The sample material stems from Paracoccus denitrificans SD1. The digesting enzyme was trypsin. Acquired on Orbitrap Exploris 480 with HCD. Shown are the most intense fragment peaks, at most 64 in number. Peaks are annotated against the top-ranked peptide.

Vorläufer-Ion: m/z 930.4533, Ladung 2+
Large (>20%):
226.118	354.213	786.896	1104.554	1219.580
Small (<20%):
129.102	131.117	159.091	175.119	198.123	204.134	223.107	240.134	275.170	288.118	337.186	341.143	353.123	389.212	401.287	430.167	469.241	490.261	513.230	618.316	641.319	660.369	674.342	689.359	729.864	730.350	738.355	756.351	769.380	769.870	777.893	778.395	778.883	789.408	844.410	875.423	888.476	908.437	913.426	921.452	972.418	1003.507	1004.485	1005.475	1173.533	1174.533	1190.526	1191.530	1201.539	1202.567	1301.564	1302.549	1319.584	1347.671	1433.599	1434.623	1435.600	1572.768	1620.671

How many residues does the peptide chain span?
The peptide has 17 residues.

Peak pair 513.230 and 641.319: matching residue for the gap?
Here the gap is 128.089, a match for lysine (K) with its residue mass of 128.095.

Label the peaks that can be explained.
175.12 [y1 +R] | 401.29 [y3 +II] | 660.37 [y6 +GSD] | 789.41 [y7 +E] | 888.48 [y8 +V] | 1003.51 [y9 +D] | 1104.55 [y10 +T] | 1219.58 [y11 +N(deam)] | 1347.67 [y12 +K] | 674.34 [y12²⁺] | 1572.77 [y14 +PQ] | 786.90 [y14²⁺] | 844.41 [y15²⁺ +D] | 288.12 [b3 +TAD] | 513.23 [b5 +PQ] | 641.32 [b6 +K] | 756.35 [b7 +N(deam)] | 972.42 [b9 +TD] | 1202.57 [y11-NH3] | 729.86 [y13-NH3²⁺] | 777.89 [y14-H2O²⁺] | 921.45 [p-H2O²⁺] | 198.12 [internal PQ-CO] | 226.12 [internal PQ] | 341.14 [internal DPQ] | 354.21 [internal PQK] | 469.24 [internal DPQK] | 778.40 [y14-H2O²⁺ iso1]

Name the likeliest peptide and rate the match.
1. TADPQKN(deam)TDVEGSDIIR (prob. 0.99)

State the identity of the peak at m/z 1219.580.
m/z 1219.580 is labelled y11, which refers to the last 11 residues (NTDVEGSDIIR), charge 1+.